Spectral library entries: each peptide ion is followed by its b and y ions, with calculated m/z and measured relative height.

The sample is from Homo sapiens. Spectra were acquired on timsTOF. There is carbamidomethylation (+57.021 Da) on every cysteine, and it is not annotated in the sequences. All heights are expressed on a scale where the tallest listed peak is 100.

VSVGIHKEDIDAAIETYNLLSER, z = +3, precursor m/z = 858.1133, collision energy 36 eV
304.1616; 32 "y2"
343.1976; 39 "b4"
361.2214; 22 "b7++"
391.1936; 32 "y3"
456.2816; 10 "b5"
483.2562; 11 "b9++"
504.2776; 36 "y4"
539.7982; 41 "b10++"
562.7828; 32 "y9++"
593.3406; 19 "b6"
597.3117; 32 "b11++"
617.3617; 16 "y5"
619.3248; 49 "y10++"
632.8303; 15 "b12++"
654.8433; 23 "y11++"
668.3488; 100 "b13++"
721.4355; 23 "b7"
724.8908; 35 "b14++"
731.4046; 79 "y6"
747.8754; 19 "y13++"
789.4121; 16 "b15++"
804.4174; 24 "y14++"
839.9360; 20 "b16++"
850.4781; 16 "b8"
894.4680; 27 "y7"
921.4677; 43 "b17++"
965.5051; 8 "b9"
978.4891; 38 "b18++"
990.4996; 9 "y17++"
995.5156; 57 "y8"
1035.0311; 45 "b19++"
1078.5891; 12 "b10"
1091.5731; 16 "b20++"
1115.5712; 11 "y19++"
1124.5582; 19 "y9"
1193.6161; 13 "b11"
1199.6105; 18 "b22++"
1237.6423; 19 "y10"
1264.6532; 25 "b12"
1308.6794; 29 "y11"
1335.6903; 20 "b13"
1448.7744; 14 "b14"
1494.7434; 21 "y13"

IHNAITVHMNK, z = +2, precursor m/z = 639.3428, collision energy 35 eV
251.1503; 63 "b2"
365.1932; 100 "b3"
392.1962; 61 "y3"
436.2303; 28 "b4"
529.2551; 55 "y4"
650.3621; 35 "b6"
729.3712; 60 "y6"
842.4553; 30 "y7"
886.4894; 43 "b8"
913.4924; 76 "y8"
1027.5353; 72 "y9"

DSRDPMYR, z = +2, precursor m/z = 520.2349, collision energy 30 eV
338.1823; 42 "y2"
359.1674; 36 "b3"
469.2228; 18 "y3"
474.1943; 83 "b4"
566.2755; 100 "y4"
571.2471; 37 "b5"
681.3025; 33 "y5"
702.2875; 32 "b6"
865.3509; 17 "b7"

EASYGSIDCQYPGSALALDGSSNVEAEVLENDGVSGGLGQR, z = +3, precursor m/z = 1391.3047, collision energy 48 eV
530.3045; 65 "y5"
587.3260; 63 "y6"
674.3580; 12 "y7"
700.8600; 100 "y14++"
773.4265; 34 "y8"
823.3469; 8 "b8"
830.4479; 48 "y9"
865.4212; 82 "y17++"
945.4749; 43 "y10"
1059.5178; 58 "y11"
1111.4360; 41 "b10"
1188.5603; 55 "y12"
1201.5752; 88 "y24++"
1274.4994; 81 "b11"
1293.6357; 76 "y26++"
1449.7074; 13 "y30++"
1600.7925; 82 "y16"

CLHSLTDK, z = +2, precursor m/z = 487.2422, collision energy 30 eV
262.1397; 31 "y2"
363.1874; 23 "y3"
411.1809; 12 "b3"
498.2129; 23 "b4"
563.3035; 35 "y5"
611.2970; 34 "b5"
700.3624; 100 "y6"
813.4465; 26 "y7"
827.3716; 19 "b7"